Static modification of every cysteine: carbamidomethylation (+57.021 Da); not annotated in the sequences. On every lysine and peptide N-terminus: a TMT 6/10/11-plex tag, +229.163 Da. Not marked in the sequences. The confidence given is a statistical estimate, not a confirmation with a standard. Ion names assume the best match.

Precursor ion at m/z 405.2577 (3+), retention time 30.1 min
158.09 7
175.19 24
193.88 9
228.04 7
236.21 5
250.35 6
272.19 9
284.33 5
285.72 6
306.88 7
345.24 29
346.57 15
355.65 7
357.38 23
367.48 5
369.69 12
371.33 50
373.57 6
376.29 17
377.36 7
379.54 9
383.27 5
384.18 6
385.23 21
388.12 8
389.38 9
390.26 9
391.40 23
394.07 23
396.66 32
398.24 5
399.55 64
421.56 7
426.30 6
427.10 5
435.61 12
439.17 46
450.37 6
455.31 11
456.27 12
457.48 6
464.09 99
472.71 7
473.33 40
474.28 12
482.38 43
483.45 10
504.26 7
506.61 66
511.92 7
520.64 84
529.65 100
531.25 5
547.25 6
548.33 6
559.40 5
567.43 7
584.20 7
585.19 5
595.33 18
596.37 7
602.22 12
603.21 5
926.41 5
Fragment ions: 175.19 (y1), 345.24 (y3), 473.33 (y4), 602.22 (y5), 193.88 (b1²⁺), 250.35 (b2²⁺), 306.88 (b3²⁺), 371.33 (b4²⁺), 435.61 (b5²⁺), 464.09 (b6²⁺), 520.64 (b7²⁺), 158.09 (y1-NH3), 456.27 (y4-NH3), 482.38 (b2-NH3), 595.33 (b3-NH3), 399.55 (prec-H2O³⁺), 474.28 (y4 isotope), 483.45 (b2-NH3 isotope), 596.37 (b3-NH3 isotope), 603.21 (y5 isotope)
Assignment: RLLEQGIR
Confidence in the match: 99%
Mods: only the fixed ones
Mass error: +0.6 ppm
Intensity explained: 48%
Cleavages seen: 7 of 7
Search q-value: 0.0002
Residues the ladder does not order: none

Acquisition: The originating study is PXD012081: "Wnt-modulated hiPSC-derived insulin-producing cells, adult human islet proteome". Sample organism: Homo sapiens. Cleavage enzyme: trypsin. Instrument = Orbitrap Fusion; fragmentation = CID. Fragment tolerance: 0.5 m/z.